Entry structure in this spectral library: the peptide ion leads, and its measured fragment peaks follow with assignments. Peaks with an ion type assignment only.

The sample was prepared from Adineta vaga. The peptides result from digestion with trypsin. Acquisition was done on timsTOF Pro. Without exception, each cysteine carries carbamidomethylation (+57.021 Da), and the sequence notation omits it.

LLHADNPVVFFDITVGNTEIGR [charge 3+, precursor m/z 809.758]
[480.269,12] = b9^2; [575.321,8] = y5; [664.341,18] = b6; [684.854,19] = b12^2; [689.359,18] = y6; [705.363,9] = int PVVFFD; [729.348,13] = y7-NH3; [746.381,100] = y7; [832.449,19] = b15-H2O^2; [845.445,40] = y8
[860.463,19] = b8; [929.471,9] = y9-NH3; [946.497,39] = y9; [959.530,17] = b9; [1106.593,12] = b10; [1174.606,17] = y11; [1253.651,15] = b11; [1321.675,11] = y12; [1368.693,3] = b12; [1481.777,15] = b13
[1564.819,39] = b14-H2O; [1582.840,13] = b14; [1663.879,27] = b15-H2O; [1681.900,6] = b15; [1738.908,6] = b16
Confidence: near certain, 99%

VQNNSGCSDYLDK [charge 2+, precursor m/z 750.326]
[228.135,2] = b2; [262.142,6] = y2; [342.174,3] = b3; [375.225,5] = y3; [444.187,2] = int QNNS; [456.216,2] = b4; [522.724,2] = y9^2; [538.287,7] = y4; [543.261,2] = b5; [570.732,2] = y10-H2O^2
[653.306,4] = y5; [740.353,3] = y6; [847.346,2] = b8; [900.372,4] = y7; [957.404,17] = y8; [1044.433,11] = y9; [1140.457,4] = y10-H2O; [1158.475,3] = y10; [1254.489,7] = y11-H2O; [1255.471,2] = y11-NH3
[1272.514,46] = y11; [1382.555,23] = y12-H2O; [1400.578,19] = y12; [1499.644,100] = p
Confidence: near certain, 99%

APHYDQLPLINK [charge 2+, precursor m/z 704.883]
[306.157,2] = b3; [416.156,2] = int HYD; [469.219,3] = b4; [567.354,4] = y5-NH3; [584.379,17] = y5; [612.325,5] = y10-NH3^2; [695.872,4] = p-H2O^2; [712.311,7] = b6; [807.369,3] = b7-H2O; [825.386,25] = b7
[922.444,4] = b8; [940.547,6] = y8; [1035.530,5] = b9; [1103.606,9] = y9; [1148.616,4] = b10; [1240.669,75] = y10; [1337.730,16] = y11; [1408.755,100] = p
Confidence: near certain, 99%

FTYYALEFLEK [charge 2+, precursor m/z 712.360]
[231.114,14] = b2-H2O; [389.240,28] = y3; [394.176,18] = b3-H2O; [398.171,17] = int YYA; [461.240,10] = int ALEF; [536.308,43] = y4; [703.361,8] = p-H2O^2; [759.375,11] = b6; [778.435,52] = y6; [849.477,100] = y7
[1012.545,27] = y8; [1175.612,11] = y9
Confidence: near certain, 99%

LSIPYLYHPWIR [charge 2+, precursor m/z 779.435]
[233.129,2] = int PY-CO; [261.126,3] = int PY; [296.199,1] = b3-H2O; [374.208,5] = int IPY; [411.261,2] = b4; [436.231,1] = y6^2; [537.272,5] = int PYLY; [554.310,2] = y4-NH3; [556.311,3] = b5-H2O; [571.337,21] = y4
[574.326,6] = b5; [669.404,2] = b6-H2O; [674.333,7] = int PYLYH; [679.376,4] = y10^2; [708.393,21] = y5; [871.459,22] = y6; [984.543,14] = y7; [1147.615,14] = y8; [1227.643,1] = y9-NH3; [1244.660,100] = y9
[1357.745,8] = y10; [1444.776,3] = y11; [1557.860,25] = p
Confidence: near certain, 99%